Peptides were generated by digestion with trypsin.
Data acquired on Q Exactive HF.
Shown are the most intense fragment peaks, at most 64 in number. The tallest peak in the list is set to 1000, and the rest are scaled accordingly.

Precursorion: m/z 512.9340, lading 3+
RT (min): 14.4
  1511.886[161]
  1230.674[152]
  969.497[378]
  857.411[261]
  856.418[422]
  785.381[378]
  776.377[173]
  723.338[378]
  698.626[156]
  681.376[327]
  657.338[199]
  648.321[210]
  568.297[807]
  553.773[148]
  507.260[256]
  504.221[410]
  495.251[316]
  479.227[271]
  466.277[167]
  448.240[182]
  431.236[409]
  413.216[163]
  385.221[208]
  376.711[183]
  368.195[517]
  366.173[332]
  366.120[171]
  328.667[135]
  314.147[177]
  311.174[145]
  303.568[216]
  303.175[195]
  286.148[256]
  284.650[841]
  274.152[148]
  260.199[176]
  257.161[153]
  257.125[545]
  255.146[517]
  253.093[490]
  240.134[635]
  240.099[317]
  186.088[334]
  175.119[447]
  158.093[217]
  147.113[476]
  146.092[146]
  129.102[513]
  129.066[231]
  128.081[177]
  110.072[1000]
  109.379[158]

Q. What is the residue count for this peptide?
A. A total of 12 residues.

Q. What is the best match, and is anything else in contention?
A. LREEQEALHQQR
Confidence: 0.99

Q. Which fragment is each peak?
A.
110.07  Imm-H
158.09  y1-NH3
175.12  y1
257.13  int. QQ
284.65  y4++
286.15  y2-NH3
303.18  y2
328.67  b5++
368.20  y6-NH3++
376.71  y6++
431.24  y3
507.26  parent-NH3+++
553.77  b9++
568.30  y4
681.38  y5
785.38  b6
856.42  b7
969.50  b8

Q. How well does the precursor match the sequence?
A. Calculated m/z: 512.9341; error: -0.2 ppm.